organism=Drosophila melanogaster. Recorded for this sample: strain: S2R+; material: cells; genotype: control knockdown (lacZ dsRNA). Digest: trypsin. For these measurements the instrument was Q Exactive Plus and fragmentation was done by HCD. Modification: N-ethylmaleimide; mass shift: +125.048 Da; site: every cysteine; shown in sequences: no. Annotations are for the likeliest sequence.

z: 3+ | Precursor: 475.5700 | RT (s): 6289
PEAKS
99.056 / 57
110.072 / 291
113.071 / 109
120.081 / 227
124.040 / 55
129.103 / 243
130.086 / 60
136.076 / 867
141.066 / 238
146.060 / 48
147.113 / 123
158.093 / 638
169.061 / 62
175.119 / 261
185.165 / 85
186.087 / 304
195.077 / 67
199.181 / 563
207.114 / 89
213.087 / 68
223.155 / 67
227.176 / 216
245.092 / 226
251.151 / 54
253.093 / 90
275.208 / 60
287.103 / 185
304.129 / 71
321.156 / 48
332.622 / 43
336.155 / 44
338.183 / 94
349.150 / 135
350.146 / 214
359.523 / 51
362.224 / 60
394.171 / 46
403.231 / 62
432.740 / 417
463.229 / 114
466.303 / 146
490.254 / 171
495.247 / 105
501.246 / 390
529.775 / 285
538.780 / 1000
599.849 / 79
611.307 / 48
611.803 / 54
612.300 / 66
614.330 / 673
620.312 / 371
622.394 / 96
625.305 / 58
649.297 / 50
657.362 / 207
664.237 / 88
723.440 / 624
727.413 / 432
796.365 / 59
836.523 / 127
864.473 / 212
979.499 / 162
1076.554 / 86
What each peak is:
m/z 538.780: y8++
m/z 136.076: Y immonium
m/z 614.330: y4+
m/z 158.093: a2+
m/z 199.181: int(II-CO)
m/z 727.413: y5+
m/z 432.740: y6++
m/z 501.246: y3+
m/z 620.312: y9++
m/z 186.087: b2+
m/z 110.072: H immonium
m/z 529.775: y8-H2O++
m/z 175.119: y1+
m/z 227.176: int(II)
m/z 350.146: int(PDH)
m/z 864.473: y6+
m/z 490.254: y7++
m/z 979.499: y7+
m/z 349.150: b3+
m/z 463.229: int(PDHI)
m/z 338.183: y2+
m/z 253.093: int(DH)
m/z 1076.554: y8+
m/z 213.087: int(PD)
m/z 223.155: int(HI-CO)
m/z 612.300: y9-NH3++ isotope
m/z 169.061: b2-NH3+
m/z 251.151: int(HI)
m/z 611.803: y9-NH3++
m/z 359.523: y8+++
m/z 611.307: y9-H2O++
m/z 321.156: a3+
Assignment: NAYPDHIIYYR [0.99]
Theoretical neutral mass: 1423.6884 Da; Error: -0.2 ppm; Explained intensity: 69%; Backbone bonds with an ion: 9 of 10; Precursor neutral mass: 1423.688 Da; Residues the ladder does not order: N1-A2